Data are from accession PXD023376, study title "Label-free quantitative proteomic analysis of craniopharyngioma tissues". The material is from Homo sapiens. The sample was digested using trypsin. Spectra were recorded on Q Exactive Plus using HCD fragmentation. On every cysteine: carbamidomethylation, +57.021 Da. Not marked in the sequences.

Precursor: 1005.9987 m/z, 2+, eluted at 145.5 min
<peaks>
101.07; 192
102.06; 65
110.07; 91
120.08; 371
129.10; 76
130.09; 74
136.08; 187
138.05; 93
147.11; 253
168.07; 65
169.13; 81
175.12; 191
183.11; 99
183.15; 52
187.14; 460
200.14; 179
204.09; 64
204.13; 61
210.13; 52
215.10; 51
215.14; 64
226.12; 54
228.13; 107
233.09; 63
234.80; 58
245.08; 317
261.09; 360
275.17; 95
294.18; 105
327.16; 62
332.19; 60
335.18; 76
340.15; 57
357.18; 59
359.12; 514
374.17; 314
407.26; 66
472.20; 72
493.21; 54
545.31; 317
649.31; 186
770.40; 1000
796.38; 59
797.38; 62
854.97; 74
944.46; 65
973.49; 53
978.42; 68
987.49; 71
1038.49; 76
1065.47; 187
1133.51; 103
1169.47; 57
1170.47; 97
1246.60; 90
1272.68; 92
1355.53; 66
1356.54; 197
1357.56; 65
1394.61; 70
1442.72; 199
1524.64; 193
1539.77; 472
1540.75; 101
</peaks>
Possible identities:
1) DENLPPVICQDVENLQK (confidence 99%)
Molecular formula: C85H139N23O31S
Theoretical neutral mass: 2009.9728 Da
Precursor error: +5.0 ppm
Cleavages seen: 9 of 16
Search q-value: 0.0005
From protein: Nucleoporin p58/p45 (NUP58, Q9BVL2)
Species: Homo sapiens
Measured neutral mass: 2009.983 Da
Annotation:
<peaks>
101.07; 192 = imm(Q)
102.06; 65 = imm(E)
110.07; 91 = unknown
120.08; 371 = unknown
129.10; 76 = y1-H2O+
130.09; 74 = y1-NH3+
136.08; 187 = unknown
138.05; 93 = unknown
147.11; 253 = y1+
168.07; 65 = unknown
169.13; 81 = unknown
175.12; 191 = unknown
183.11; 99 = unknown
183.15; 52 = unknown
187.14; 460 = unknown
200.14; 179 = unknown
204.09; 64 = unknown
204.13; 61 = unknown
210.13; 52 = unknown
215.10; 51 = unknown
215.14; 64 = unknown
226.12; 54 = unknown
228.13; 107 = unknown
233.09; 63 = unknown
234.80; 58 = unknown
245.08; 317 = b2+
261.09; 360 = unknown
275.17; 95 = y2+
294.18; 105 = internal PPV
327.16; 62 = unknown
332.19; 60 = unknown
335.18; 76 = unknown
340.15; 57 = unknown
357.18; 59 = internal ENL
359.12; 514 = b3+
374.17; 314 = unknown
407.26; 66 = unknown
472.20; 72 = b4+
493.21; 54 = unknown
545.31; 317 = unknown
649.31; 186 = unknown
770.40; 1000 = y13++
796.38; 59 = unknown
797.38; 62 = unknown
854.97; 74 = unknown
944.46; 65 = unknown
973.49; 53 = y8+
978.42; 68 = unknown
987.49; 71 = unknown
1038.49; 76 = b9+
1065.47; 187 = unknown
1133.51; 103 = y9+
1169.47; 57 = unknown
1170.47; 97 = unknown
1246.60; 90 = y10+
1272.68; 92 = unknown
1355.53; 66 = unknown
1356.54; 197 = unknown
1357.56; 65 = unknown
1394.61; 70 = unknown
1442.72; 199 = y12+
1524.64; 193 = unknown
1539.77; 472 = y13+
1540.75; 101 = unknown
</peaks>
Likely interfering peptide: MELLGCELSGCSEPLGMK, charge 2, m/z 1005.96; its peaks: b2+ 261.09, y3+ 335.18, b3+ 374.17, y5+ 545.31, y10+ 1065.47, y14+ 1524.64